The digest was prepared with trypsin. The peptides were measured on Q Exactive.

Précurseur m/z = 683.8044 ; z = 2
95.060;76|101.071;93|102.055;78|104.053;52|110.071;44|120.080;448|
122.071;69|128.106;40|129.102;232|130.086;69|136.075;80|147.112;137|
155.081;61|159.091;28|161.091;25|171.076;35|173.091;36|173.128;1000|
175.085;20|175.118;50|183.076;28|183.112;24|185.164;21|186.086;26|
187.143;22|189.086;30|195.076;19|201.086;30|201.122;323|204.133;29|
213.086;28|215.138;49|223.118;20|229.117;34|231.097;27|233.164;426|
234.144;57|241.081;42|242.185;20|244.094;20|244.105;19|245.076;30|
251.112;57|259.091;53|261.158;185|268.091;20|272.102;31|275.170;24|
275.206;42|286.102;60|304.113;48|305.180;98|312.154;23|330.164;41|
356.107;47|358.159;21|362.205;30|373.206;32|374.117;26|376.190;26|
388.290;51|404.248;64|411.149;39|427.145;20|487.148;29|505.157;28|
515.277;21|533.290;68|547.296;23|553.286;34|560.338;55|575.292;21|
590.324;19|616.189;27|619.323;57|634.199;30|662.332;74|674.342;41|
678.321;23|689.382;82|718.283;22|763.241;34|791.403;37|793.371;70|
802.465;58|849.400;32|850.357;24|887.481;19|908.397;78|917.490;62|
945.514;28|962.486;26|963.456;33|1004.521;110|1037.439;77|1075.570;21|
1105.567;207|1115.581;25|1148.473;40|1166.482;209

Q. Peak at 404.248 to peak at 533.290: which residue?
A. It works out to 129.042, which fits glutamate (E) (residue mass 129.043).

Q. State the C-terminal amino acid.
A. Lysine (K)

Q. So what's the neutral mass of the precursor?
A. 1365.594 Da, i.e. (m/z − 1.00728) × 2.

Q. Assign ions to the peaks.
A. y1 147.11; y2 234.14; y3 305.18; y4 404.25; y5 533.29; y6 662.33; y7 793.37; y8 908.40; y9 1037.44; y10 1166.48; b2 201.12; b3 330.16; y1-H2O 129.10; y1-NH3 130.09; y5-H2O 515.28; y10-H2O 1148.47; b2-H2O 183.11; b3-H2O 312.15; a2 173.13; int. EED-H2O 356.11; int. VEE 358.16; int. EED 374.12; int. EEDM 505.16; E immonium 102.06; M immonium 104.05

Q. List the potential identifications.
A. {"TVEEDMEEVASK": 0.99}
Probably mixed in: FLTSDIEGDIKK (2+), giving b2 261.16; y2 275.21; b3 362.21; y3 388.29; y5 560.34; y6 689.38; y7 802.47; y8 917.49; y9 1004.52; y10 1105.57